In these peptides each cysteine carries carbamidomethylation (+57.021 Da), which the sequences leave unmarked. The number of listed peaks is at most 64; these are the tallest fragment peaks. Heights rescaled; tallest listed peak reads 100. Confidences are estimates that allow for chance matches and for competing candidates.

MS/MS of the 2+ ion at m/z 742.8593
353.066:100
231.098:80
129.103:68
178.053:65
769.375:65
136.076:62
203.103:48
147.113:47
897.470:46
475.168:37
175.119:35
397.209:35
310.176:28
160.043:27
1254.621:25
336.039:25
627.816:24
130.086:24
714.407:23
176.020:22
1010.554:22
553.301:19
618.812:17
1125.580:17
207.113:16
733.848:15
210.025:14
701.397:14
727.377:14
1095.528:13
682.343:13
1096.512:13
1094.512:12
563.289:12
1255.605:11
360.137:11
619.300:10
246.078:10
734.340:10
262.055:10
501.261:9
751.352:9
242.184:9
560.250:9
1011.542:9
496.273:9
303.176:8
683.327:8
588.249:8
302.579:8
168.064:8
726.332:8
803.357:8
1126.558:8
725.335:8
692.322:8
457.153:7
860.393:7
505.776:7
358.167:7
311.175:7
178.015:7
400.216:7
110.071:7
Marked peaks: 147.113 is y1 +K, 310.176 is y2 +Y, 397.209 is y3 +S, 496.273 is y4 +V, 553.301 is y5 +G, 682.343 is y6 +E, 769.375 is y7 +S, 897.470 is y8 +K, 1010.554 is y9 +L, 505.776 is y9²⁺, 1125.580 is y10 +D, 563.289 is y10²⁺, 1254.621 is y11 +E, 627.816 is y11²⁺, 231.098 is b2 +TE, 360.137 is b3 +E, 475.168 is b4 +D, 588.249 is b5 +L, 129.103 is y1-H2O, 130.086 is y1-NH3, 618.812 is y11-H2O²⁺, 619.300 is y11-NH3²⁺, 683.327 is y12-H2O²⁺, 457.153 is b4-H2O, 203.103 is a2, 733.848 is precursor-H2O²⁺, 734.340 is precursor-NH3²⁺, 242.184 is LK internal, 136.076 is immonium Y
First choice: TEEDLKSEGVSYK, 99%
Mods: none
Cleavages seen: 11 of 12
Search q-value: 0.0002
Protein match: Dihydrolipoyl dehydrogenase (GEV33_007518, A0A8J6LIR6)
Protein's organism: Tenebrio molitor
Order taken from the database: T1-E2

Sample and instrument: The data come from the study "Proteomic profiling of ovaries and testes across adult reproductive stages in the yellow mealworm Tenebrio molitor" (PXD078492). The specimen is from Tenebrio molitor. Proteolytic enzyme: trypsin. Precursors were fragmented using HCD; instrument: Q Exactive HF.